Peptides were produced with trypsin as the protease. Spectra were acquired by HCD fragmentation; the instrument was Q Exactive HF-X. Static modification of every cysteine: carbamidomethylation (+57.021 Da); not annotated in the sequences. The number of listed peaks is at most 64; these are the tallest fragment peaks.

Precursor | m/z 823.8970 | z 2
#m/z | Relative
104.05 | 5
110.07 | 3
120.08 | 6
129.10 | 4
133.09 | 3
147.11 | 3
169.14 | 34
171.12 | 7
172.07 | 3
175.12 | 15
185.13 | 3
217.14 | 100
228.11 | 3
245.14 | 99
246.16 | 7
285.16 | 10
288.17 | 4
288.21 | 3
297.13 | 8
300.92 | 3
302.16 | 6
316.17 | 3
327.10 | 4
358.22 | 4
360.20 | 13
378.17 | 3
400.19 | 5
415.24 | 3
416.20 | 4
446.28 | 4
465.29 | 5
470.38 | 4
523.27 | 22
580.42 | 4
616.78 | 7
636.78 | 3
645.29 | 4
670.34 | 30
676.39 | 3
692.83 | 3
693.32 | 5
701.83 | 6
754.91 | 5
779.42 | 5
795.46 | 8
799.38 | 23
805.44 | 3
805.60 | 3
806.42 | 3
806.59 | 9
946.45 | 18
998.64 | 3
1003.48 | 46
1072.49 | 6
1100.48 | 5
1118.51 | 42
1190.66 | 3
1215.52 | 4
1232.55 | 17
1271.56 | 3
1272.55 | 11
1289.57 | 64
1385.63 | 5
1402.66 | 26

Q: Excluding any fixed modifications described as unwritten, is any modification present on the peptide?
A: Yes, it has deamidation on N6.

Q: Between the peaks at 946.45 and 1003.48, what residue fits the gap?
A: The separation is 57.03, consistent with glycine (G) at residue mass 57.02.

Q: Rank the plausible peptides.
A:
1. IMIGNN[+0.9840]GFEFYNAR: high

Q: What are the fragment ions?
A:
- 104.05: immonium M
- 120.08: immonium F
- 171.12: int. IG
- 172.07: int. GN
- 175.12: y1
- 217.14: a2
- 245.14: b2
- 246.16: y2
- 285.16: int. IGN
- 302.16: int. MIG
- 358.22: b3
- 360.20: y3
- 400.19: int. IGNN[+0.9840]
- 415.24: b4
- 416.20: int. MIGN
- 523.27: y4
- 616.78: y10²⁺
- 636.78: y11-NH3²⁺
- 645.29: y11²⁺
- 670.34: y5
- 692.83: y12-H2O²⁺
- 693.32: y12-NH3²⁺
- 701.83: y12²⁺
- 799.38: y6
- 946.45: y7
- 1003.48: y8
- 1100.48: y9-H2O
- 1118.51: y9
- 1215.52: y10-NH3
- 1232.55: y10
- 1271.56: y11-H2O
- 1272.55: y11-NH3
- 1289.57: y11
- 1385.63: y12-NH3
- 1402.66: y12

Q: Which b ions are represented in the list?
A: b2, b3 and b4.

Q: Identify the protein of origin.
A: DUF956 family protein (MX635_12650, A0A2R8A4C9, Carnobacterium divergens), residues 27 to 40 (not unique: other genes encoding it, 1).